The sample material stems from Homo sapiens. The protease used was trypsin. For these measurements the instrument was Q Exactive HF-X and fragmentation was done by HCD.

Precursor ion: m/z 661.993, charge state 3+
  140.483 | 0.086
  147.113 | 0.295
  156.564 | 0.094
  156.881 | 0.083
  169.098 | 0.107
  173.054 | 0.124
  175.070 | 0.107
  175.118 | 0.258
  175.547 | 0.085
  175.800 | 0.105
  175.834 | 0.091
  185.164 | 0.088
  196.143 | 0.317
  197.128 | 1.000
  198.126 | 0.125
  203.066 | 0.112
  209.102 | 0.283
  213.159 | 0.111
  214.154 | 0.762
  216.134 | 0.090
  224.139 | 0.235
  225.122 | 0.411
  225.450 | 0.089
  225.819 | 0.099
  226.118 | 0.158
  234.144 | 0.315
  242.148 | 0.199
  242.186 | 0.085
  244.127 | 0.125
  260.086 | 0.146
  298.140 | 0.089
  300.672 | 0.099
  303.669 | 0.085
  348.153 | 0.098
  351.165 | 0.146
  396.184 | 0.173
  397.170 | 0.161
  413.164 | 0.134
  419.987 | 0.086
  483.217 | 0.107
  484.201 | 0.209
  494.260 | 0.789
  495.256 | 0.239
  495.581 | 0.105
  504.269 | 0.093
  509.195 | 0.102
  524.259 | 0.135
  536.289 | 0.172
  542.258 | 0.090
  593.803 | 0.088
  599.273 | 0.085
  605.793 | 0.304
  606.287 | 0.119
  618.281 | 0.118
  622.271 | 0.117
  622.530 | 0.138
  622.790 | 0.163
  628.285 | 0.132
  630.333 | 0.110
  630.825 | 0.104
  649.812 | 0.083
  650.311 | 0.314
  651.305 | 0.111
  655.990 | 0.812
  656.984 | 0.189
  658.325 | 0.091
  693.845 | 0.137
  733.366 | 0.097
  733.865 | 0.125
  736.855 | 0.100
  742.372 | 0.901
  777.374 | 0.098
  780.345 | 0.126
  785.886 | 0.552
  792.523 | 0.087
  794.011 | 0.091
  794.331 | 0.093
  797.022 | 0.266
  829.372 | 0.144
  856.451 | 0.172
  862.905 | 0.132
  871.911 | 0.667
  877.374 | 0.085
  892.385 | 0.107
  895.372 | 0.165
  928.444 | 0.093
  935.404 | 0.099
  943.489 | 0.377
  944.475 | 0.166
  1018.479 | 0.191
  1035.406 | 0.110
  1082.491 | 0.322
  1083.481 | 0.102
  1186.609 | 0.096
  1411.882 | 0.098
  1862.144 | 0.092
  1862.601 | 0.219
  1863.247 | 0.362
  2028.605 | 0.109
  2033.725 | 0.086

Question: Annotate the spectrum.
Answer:
742.372 y13++
655.990 precursor-H2O+++
494.260 y4
214.154 a2
871.911 y16++
785.886 y14++
225.122 b2-NH3
943.489 y8
234.144 y2
147.113 y1
224.139 b2-H2O
484.201 b5-NH3
242.148 b2
396.184 b4-H2O
856.451 y7
536.289 y9++
895.372 b9-H2O
397.170 b4-NH3
260.086 int GDS
693.845 y12++
413.164 int PAED
862.905 y16-H2O++
780.345 b8-H2O
244.127 int DK
733.865 y13-NH3++
173.054 int GD
203.066 int DS
651.305 b7-H2O
175.070 int SS
483.217 b5-H2O
169.098 int PA
736.855 b14-H2O++
777.374 y14-NH3++
348.153 int PYS
733.366 y13-H2O++
1186.609 y10
928.444 y17++
658.325 y11++
216.134 y2-H2O
298.140 int PAE
593.803 y10++
599.273 b12-H2O++
649.812 y11-NH3++

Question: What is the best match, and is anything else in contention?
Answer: QLGDSPAEDKSSFKPYSK [0.99]

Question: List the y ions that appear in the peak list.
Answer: y1, y2, y4, y7, y8, y9, y10, y11, y12, y13, y14, y16 and y17.

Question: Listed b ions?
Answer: b2.

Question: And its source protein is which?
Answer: Zinc finger protein 703 (ZNF703, Q9H7S9), residues 142 to 159.